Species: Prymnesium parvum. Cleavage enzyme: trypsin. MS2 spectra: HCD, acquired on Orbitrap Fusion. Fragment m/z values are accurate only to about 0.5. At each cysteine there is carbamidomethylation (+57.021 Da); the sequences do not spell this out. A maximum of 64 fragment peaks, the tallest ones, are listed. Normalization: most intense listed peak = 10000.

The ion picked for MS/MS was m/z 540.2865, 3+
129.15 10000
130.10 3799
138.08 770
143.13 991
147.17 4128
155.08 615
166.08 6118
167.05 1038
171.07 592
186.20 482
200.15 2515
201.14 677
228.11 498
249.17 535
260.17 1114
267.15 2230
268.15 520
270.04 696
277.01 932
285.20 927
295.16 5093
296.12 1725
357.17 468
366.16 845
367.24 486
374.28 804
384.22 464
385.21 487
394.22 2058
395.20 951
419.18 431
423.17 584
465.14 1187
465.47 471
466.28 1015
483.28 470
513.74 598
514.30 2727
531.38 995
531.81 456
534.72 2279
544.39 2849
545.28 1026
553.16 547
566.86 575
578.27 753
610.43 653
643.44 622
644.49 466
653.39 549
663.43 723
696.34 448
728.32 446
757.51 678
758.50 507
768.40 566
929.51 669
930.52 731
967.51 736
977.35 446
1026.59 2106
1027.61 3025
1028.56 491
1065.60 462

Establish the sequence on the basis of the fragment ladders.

The 3+ precursor ion, m/z 540.2865, has neutral mass 1617.838 Da.

y series (read from the C-terminus; start 19.018, water plus a proton):
y1 147.17: +128.15 = K/Q
y2 260.17: +113.00 = L/I
y3 374.28: +114.11 = N
y5 544.39: +170.11 = perhaps A + V, or G + L/I (order unknown)
y6 643.44: +99.05 = V
y7 757.51: +114.07 = N
y9 929.51: +172.00 = perhaps A + T, or D + G (order unknown)
y10 1026.59: +97.08 = P
What remains between the final y ion and the whole peptide (MH+)? 592.25 = an open gap

The b ions, taken from the N-terminus, build up from a proton (1.007):
b ion 166.08: +165.07 = an open gap
b ion 295.16: +129.08 = E
b ion 394.22: +99.06 = V

Joining the ladders at b 394.22 and y 1026.59: 199.04 = perhaps A + K/Q (order unknown)

These steps get as far as [165.07 Da]EV[199.04 Da]P[172.00 Da]NV[170.11 Da]NL(K/Q), leaving the gaps open. Read L as L or I.

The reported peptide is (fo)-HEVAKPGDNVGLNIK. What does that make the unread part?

(fo)-H weighs 165.054, for the gap of 165.07.
AK weighs 199.132, for the gap of 199.04.
GD weighs 172.048, for the gap of 172.00.
GL weighs 170.106, for the gap of 170.11.
Whole peptide: calculated 1617.847 Da, measured 1617.838.

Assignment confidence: 85%
Peaks accounted for: 129.15 [y1-H2O], 138.08 [a1], 147.17 [y1], 166.08 [b1], 260.17 [y2], 267.15 [a2], 295.16 [b2], 366.16 [a3], 374.28 [y3], 394.22 [b3], 465.47 [y9²⁺], 513.74 [y10²⁺], 534.72 [p-H2O³⁺], 544.39 [y5], 545.28 [y5 13C], 566.86 [b11²⁺], 643.44 [y6], 757.51 [y7], 929.51 [y9], 1026.59 [y10]